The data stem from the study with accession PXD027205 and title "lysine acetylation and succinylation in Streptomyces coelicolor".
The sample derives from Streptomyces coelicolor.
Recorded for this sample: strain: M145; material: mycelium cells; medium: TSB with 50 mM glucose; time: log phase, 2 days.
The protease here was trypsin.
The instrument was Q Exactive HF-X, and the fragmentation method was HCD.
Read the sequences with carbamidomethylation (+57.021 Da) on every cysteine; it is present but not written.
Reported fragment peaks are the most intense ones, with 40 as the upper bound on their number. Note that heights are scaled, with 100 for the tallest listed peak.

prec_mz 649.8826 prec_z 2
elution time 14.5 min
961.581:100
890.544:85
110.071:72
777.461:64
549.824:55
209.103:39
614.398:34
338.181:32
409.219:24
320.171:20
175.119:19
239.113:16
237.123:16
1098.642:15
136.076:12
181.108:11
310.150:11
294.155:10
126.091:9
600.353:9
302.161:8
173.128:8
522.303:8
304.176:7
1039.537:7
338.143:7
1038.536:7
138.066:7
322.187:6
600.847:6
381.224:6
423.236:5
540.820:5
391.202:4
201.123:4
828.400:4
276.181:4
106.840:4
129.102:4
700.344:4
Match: VTHALYGK[Acetyl]VIR (prob. 99%)
Mods: acetylation on K8
Theoretical neutral mass: 1297.7507 Da
Precursor mass error: -0.0 ppm
Explained intensity: 87%
Bond coverage: 7 of 10
Source protein: Small ribosomal subunit protein uS17 (rpsQ, Q9L0D1)
Location: 41-51
Taxon: Streptomyces coelicolor
Precursor neutral mass: 1297.751 Da
Peak identities:
961.581:100 = y(8)
890.544:85 = y(7)
110.071:72 = H immonium
777.461:64 = y(6)
549.824:55 = y(9)^2
209.103:39 = internal HA
614.398:34 = y(5)
338.181:32 = b(3)
409.219:24 = b(4)
320.171:20 = b(3)-H2O
175.119:19 = y(1)
239.113:16 = internal TH
237.123:16 = ?
1098.642:15 = y(9)
136.076:12 = Y immonium
181.108:11 = internal HA-CO
310.150:11 = internal THA
294.155:10 = ?
126.091:9 = K(ac)-NH3 immonium
600.353:9 = y(10)^2
302.161:8 = ?
173.128:8 = a(2)
522.303:8 = b(5)
304.176:7 = ?
1039.537:7 = ?
338.143:7 = ?
1038.536:7 = ?
138.066:7 = ?
322.187:6 = internal HAL
600.847:6 = ?
381.224:6 = a(4)
423.236:5 = internal THAL
540.820:5 = ?
391.202:4 = ?
201.123:4 = b(2)
828.400:4 = ?
276.181:4 = ?
106.840:4 = ?
129.102:4 = ?
700.344:4 = ?